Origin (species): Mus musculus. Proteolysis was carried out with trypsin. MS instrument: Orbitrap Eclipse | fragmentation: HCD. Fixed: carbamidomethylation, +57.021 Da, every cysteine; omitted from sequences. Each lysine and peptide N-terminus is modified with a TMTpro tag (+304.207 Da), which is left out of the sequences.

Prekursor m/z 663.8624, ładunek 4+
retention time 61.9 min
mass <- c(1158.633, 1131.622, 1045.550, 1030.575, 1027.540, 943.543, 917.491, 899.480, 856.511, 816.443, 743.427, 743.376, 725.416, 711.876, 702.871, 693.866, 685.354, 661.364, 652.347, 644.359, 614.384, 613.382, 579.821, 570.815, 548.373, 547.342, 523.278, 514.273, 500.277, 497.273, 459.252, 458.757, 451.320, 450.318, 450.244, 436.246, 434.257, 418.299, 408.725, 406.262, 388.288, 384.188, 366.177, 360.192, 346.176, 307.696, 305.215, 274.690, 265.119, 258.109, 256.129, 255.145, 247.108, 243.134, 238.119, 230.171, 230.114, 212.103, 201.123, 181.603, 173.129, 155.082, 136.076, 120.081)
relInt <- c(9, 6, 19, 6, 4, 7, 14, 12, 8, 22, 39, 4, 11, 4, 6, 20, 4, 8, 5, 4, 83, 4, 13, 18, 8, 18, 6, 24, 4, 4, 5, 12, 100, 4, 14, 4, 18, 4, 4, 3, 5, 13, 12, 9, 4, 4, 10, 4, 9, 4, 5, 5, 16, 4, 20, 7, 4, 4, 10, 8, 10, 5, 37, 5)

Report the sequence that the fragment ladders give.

The precursor at m/z 663.8624, charge 4+, has a neutral mass of 2651.420 Da.

With water plus a proton (19.018) as the starting point, the y ladder from the C-terminus reads:
y1 451.320: +432.302 = K(+304.21)
y2 614.384: +163.064 = Y
y3 743.427: +129.043 = E
y4 856.511: +113.084 = L/I
y5 943.543: +87.032 = S
y6 1030.575: +87.032 = S
y7 1131.622: +101.047 = T
Difference between MH+ and the last y ion: 1520.81 = a gap of unknown composition

The b series is read from the N-terminus and starts from a proton (1.007):
b1 434.257: +433.250 = E with the terminal +304.21
b2 547.342: +113.085 = L/I
b(n) 816.443: +269.101 = a gap of unknown composition
b(n) 917.491: +101.048 = T
b(n) 1045.550: +128.059 = Q
b(n) 1158.633: +113.083 = L/I

From b 1158.633, y 1131.622 and the neutral mass: 363.18 = a gap of unknown composition

So far the sequence reads EL<269.101>TQL<363.18>TSSLEYK, with masses in place of the unread parts. L = Leu or Ile.

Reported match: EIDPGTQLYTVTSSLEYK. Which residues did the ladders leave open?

DPG accounts for the 269.101 gap (calc. 269.101).
YTV accounts for the 363.18 gap (calc. 363.179).
Its calculated mass is 2651.419 Da, and the precursor gives 2651.420.

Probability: 0.99
Labelled peaks: 451.320 = y1+; 614.384 = y2+; 743.427 = y3+; 136.076 = imm Y; 816.443 = b5+; 238.119 = int. PGT-H2O; 1045.550 = b7+; 547.342 = b2+; 434.257 = b1+; 247.108 = int. YT-H2O; 917.491 = b6+; 384.188 = int. PGTQ; 899.480 = b6-H2O+; 725.416 = y3-H2O+; 173.129 = int. TV-CO; 201.123 = int. TV; 305.215 = intact tag; 1158.633 = b8+; 265.119 = int. YT; 856.511 = y4+; 943.543 = y5+; 1030.575 = y6+; 1131.622 = y7+; 155.082 = int. PG; 256.129 = int. PGT; 1027.540 = b7-H2O+; 644.359 = b3-H2O+; 307.696 = y2++; 230.114 = int. TQ; 243.134 = int. LE; 212.103 = int. TQ-H2O; 497.273 = int. PGTQL; 406.262 = a1+